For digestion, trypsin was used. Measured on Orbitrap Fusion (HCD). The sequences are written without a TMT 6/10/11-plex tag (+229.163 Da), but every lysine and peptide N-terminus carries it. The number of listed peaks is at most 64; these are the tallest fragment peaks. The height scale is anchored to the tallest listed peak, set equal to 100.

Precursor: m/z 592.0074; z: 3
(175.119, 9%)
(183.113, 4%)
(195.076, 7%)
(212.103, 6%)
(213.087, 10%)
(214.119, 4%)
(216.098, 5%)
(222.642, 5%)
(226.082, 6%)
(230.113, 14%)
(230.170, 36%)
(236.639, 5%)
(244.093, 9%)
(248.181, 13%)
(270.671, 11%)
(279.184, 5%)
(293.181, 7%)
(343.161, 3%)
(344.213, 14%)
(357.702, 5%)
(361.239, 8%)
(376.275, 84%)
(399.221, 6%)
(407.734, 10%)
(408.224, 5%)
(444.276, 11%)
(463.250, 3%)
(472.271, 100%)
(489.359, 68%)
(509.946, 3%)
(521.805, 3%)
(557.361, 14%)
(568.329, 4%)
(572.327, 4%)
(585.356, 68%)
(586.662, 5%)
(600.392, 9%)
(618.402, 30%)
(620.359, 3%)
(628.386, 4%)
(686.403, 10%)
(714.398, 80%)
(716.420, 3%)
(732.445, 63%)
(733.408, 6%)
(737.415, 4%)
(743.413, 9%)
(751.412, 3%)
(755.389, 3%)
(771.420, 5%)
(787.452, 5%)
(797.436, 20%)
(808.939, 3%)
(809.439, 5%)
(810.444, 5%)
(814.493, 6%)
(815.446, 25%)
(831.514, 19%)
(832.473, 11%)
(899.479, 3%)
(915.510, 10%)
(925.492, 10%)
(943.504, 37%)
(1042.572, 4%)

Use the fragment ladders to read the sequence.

The precursor, m/z 592.0074 with charge state 3+, has neutral mass 1773.000 Da.

y ions read from the C-terminal end; the starting point is water plus a proton (19.018):
y1 376.275: +357.257 = K(+229.16)
y2 489.359: +113.084 = L/I
y3 618.402: +129.043 = E
y4 732.445: +114.043 = N
y5 831.514: +99.069 = V
Last y ion to MH+: 942.49 = an unread stretch

b ladder (N-terminus first), start = proton (1.007):
b1 344.213: +343.206 = N with the terminal +229.16
b2 472.271: +128.058 = Q
b3 585.356: +113.085 = L/I
b4 714.398: +129.042 = E
b5 815.446: +101.048 = T
b6 943.504: +128.058 = Q
b7 1042.572: +99.068 = V

Match: NQIETQVNELK, calculated mass 1773.004 Da. The ladders do not distinguish L from I.

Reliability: 99%
What each peak is:
376.275,y1
489.359,y2
618.402,y3
732.445,y4
831.514,y5
344.213,b1
472.271,b2
585.356,b3
714.398,b4
815.446,b5
943.504,b6
1042.572,b7
600.392,y3-H2O
814.493,y5-NH3
521.805,y7-H2O(2+)
568.329,b3-NH3
797.436,b5-H2O
925.492,b6-H2O
444.276,a2
557.361,a3
686.403,a4
787.452,a5
915.510,a6
212.103,internal-TQ-H2O
214.119,internal-VN
216.098,internal-NE-CO
226.082,internal-NE-H2O
230.113,internal-TQ
244.093,internal-NE
343.161,internal-VNE
230.170,whole tag